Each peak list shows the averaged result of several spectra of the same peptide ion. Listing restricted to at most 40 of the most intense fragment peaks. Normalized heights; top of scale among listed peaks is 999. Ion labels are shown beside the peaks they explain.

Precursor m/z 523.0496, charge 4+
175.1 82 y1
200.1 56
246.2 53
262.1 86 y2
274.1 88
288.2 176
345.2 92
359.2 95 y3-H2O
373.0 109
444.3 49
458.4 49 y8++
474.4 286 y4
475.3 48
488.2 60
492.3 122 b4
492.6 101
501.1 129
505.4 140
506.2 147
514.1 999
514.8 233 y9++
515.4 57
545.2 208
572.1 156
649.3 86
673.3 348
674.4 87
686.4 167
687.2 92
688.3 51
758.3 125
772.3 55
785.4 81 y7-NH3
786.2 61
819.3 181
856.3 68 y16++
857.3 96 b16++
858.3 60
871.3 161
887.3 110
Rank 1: LQHIINGTLALINTIPDSR (prob. 99%)
Modifications: none | Matched intensity: 22% | Backbone bonds with an ion: 8 of 18 | Source protein: Replication restart protein PriA (priA, P17888) | Position in protein: 701-719

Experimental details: The sample analysed here came from Escherichia coli. Fragmentation | CID. Fragments were measured at unit resolution, so match them within 0.5 m/z.